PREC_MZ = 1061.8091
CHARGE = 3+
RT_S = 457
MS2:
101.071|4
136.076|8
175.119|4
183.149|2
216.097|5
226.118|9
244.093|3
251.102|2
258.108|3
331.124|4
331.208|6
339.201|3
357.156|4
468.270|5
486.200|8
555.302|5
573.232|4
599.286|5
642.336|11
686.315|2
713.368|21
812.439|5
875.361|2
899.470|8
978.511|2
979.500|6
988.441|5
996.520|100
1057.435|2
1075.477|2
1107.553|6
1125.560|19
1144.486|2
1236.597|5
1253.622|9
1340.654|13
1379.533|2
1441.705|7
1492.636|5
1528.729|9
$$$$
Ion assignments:
| m/z | ion |
|---|---|
| 175.119 | y1 +R |
| 331.208 | y3 +GV |
| 468.270 | y4 +H |
| 555.302 | y5 +S |
| 642.336 | y6 +S |
| 713.368 | y7 +A |
| 812.439 | y8 +V |
| 899.470 | y9 +S |
| 996.520 | y10 +P |
| 1125.560 | y11 +E |
| 1253.622 | y12 +Q |
| 1340.654 | y13 +S |
| 1441.705 | y14 +T |
| 1528.729 | y15 +S |
| 339.201 | b3 +IPQ |
| 599.286 | b5 +ME |
| 686.315 | b6 +S |
| 988.441 | b9 +STN |
| 1075.477 | b10 +S |
| 1492.636 | b14 |
| 978.511 | y10-H2O |
| 979.500 | y10-NH3 |
| 1107.553 | y11-H2O |
| 1236.597 | y12-NH3 |
| 1144.486 | b11-H2O |
| 183.149 | a2 |
| 216.097 | internal TN |
| 226.118 | internal PQ |
| 244.093 | internal QD |
| 251.102 | internal YS |
| 258.108 | internal QE |
| 331.124 | internal SQD |
| 486.200 | internal PQME |
| 573.232 | internal PQMES |
| 101.071 | imm. Q |
| 136.076 | imm. Y |
Call: IPQMESSTNSSSQDYSTSQEPSVASSHGVR (0.99)
Molecular formula: C128H203N39O54S | Calculated mass: 3182.4058 Da | Precursor mass error: -0.1 ppm | Share of listed intensity explained: 97% | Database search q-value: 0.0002 | Observed mass: 3182.405 Da

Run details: Enzyme used for proteolysis: trypsin. Recorded on Orbitrap Fusion Lumos.